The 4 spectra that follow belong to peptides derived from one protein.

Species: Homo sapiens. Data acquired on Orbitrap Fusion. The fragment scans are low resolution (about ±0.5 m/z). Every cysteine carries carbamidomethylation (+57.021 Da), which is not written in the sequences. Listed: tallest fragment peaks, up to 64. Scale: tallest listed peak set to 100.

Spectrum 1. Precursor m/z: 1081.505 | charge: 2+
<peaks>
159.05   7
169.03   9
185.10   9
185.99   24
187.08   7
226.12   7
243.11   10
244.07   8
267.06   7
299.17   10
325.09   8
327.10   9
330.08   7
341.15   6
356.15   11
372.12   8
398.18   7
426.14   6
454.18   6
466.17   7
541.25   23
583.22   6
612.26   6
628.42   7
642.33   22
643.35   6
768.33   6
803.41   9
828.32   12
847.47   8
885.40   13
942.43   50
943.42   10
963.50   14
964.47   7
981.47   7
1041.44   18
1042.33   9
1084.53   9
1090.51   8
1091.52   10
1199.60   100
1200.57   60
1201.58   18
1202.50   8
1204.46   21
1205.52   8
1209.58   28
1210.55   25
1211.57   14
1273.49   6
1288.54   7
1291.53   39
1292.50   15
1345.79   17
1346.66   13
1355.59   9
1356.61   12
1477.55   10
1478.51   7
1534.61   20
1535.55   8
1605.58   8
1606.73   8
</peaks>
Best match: GQIEEAGWSYVGGWTGQGGSK(+8.01)
Est. probability: 99%
Competing matches: n/a
Annotation: imm(W) at 159.05, b2-NH3 at 169.03, b2 at 185.99, y3 or b3 at 299.17, y4 at 356.15, y5-H2O at 466.17, y6 at 541.25, y7 at 642.33, y7 13C at 643.35, y15(2+) at 768.33, y16(2+) at 803.41, y8 at 828.32, y9 at 885.40, y10 at 942.43, y10 13C at 943.42, y11 at 1041.44, y11 13C at 1042.33, y12 at 1204.46, y12 13C at 1205.52, y13-H2O at 1273.49, y13 at 1291.53, y13 13C at 1292.50, y14 at 1477.55, y14 13C at 1478.51, y15 at 1534.61, y15 13C at 1535.55, y16 at 1605.58, y16 13C at 1606.73

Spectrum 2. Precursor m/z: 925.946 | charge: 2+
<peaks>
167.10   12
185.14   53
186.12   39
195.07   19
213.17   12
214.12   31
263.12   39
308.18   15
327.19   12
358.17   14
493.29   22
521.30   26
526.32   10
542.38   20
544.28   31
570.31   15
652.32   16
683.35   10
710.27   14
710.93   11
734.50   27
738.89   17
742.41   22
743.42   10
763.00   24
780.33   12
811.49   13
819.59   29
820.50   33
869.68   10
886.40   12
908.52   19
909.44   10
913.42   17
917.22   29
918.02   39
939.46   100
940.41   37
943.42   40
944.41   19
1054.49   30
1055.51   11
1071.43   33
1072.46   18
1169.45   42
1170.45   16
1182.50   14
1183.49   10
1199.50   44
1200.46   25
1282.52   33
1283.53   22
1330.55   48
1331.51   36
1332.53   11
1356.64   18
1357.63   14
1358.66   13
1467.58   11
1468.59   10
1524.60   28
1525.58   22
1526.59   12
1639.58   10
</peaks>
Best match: NVLGHMQQGGSPTPFDR(+10.01)
Est. probability: 99%
Competing matches: n/a
Annotation: y1-H2O at 167.10, y1 at 185.14, b2 at 214.12, b3 at 327.19, a5 at 493.29, b5 at 521.30, y4-H2O at 526.32, y4 at 544.28, b6 at 652.32, y13(2+) at 734.50, y6 at 742.41, y6 13C at 743.42, y14(2+) at 763.00, b7 at 780.33, y15(2+) at 819.59, y8 at 886.40, b8 at 908.52, b8 13C at 909.44, parent-H2O(2+) at 917.22, y9 at 943.42, y9 13C at 944.41, y10-NH3 at 1054.49, y10-NH3 13C at 1055.51, y10 at 1071.43, y10 13C at 1072.46, y11-NH3 at 1182.50, y11-NH3 13C at 1183.49, y11 at 1199.50, y11 13C at 1200.46, y12 at 1330.55, y12 13C at 1331.51, y13 at 1467.58, y13 13C at 1468.59, y14 at 1524.60, y14 13C at 1525.58

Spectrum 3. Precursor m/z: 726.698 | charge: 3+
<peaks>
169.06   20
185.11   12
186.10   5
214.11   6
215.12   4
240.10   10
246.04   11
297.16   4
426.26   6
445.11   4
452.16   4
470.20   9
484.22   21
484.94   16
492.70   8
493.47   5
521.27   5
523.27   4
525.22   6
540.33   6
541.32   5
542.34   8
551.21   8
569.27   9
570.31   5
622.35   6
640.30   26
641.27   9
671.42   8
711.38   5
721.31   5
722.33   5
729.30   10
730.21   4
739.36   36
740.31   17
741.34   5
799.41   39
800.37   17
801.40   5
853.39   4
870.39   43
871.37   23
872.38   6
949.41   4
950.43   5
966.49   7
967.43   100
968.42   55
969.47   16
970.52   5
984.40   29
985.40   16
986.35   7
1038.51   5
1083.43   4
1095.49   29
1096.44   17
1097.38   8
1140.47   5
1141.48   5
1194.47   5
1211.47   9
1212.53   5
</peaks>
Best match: SGSHTVAVMNVGAPAAGMNAAVR(+10.01)
Est. probability: 99%
Competing matches: n/a
Annotation: y1 at 185.11, y4 at 426.26, b5-H2O at 452.16, b5 at 470.20, b10(2+) at 492.70, y5-NH3 at 523.27, y5 at 540.33, b11(2+) at 542.34, b6-H2O at 551.21, b6 at 569.27, b7-H2O at 622.35, b7 at 640.30, b7 13C at 641.27, y6 at 671.42, b8-H2O at 721.31, b8 at 739.36, b8 13C at 740.31, y8 at 799.41, y8 13C at 800.37, y9 or b9 at 870.39, y10-H2O at 949.41, y10-NH3 at 950.43, b10-H2O at 966.49, y10 at 967.43, y10 13C at 968.42, b10 at 984.40, b10 13C at 985.40, y11 at 1038.51, b11 at 1083.43, y12 at 1095.49, y12 13C at 1096.44, b12 at 1140.47, b12 13C at 1141.48, b13 at 1211.47, b13 13C at 1212.53

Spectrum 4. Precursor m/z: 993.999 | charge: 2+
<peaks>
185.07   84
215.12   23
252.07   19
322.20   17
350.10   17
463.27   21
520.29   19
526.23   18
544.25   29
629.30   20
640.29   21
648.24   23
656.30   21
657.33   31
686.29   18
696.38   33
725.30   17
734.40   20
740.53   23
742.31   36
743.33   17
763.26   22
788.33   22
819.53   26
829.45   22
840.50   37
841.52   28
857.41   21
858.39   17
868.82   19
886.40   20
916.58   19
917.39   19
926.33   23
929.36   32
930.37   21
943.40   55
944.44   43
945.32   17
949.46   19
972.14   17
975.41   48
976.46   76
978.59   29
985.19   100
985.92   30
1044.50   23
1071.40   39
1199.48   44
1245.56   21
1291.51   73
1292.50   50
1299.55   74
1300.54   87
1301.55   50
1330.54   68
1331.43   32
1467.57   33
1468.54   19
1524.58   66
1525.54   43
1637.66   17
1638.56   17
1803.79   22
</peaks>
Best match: K(+8.01)NVLGHMQQGGSPTPFDR(+10.01)
Est. probability: 99%
Competing matches: n/a
Annotation: y1 at 185.07, a3 at 322.20, b3 at 350.10, b4 at 463.27, b5 at 520.29, y4-H2O at 526.23, y4 at 544.25, a6 at 629.30, b6-NH3 at 640.29, b6 at 657.33, y6-NH3 or y13-H2O(2+) at 725.30, y13(2+) at 734.40, y6 at 742.31, y6 13C at 743.33, y14(2+) at 763.26, b7 at 788.33, y15(2+) at 819.53, y7 at 829.45, y16(2+) at 868.82, y8 at 886.40, b8 at 916.58, y9-NH3 at 926.33, y9 at 943.40, parent-H2O(2+) at 985.19, parent-NH3(2+) at 985.92, b9 at 1044.50, y10 at 1071.40, y11 at 1199.48, b12 at 1245.56, y12 at 1330.54, y12 13C at 1331.43, y13 at 1467.57, y13 13C at 1468.54, y14 at 1524.58, y14 13C at 1525.54, y15 at 1637.66, y15 13C at 1638.56

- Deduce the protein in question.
  ATP-dependent 6-phosphofructokinase, muscle type (PFKM, P08237).

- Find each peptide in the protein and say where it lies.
  SGSHTVAVMNVGAPAAGMNAAVR (398-420), GQIEEAGWSYVGGWTGQGGSK (446-466), KNVLGHMQQGGSPTPFDR (656-673), NVLGHMQQGGSPTPFDR (657-673).

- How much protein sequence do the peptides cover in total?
  Out of 780 residues, 62; that is 8%.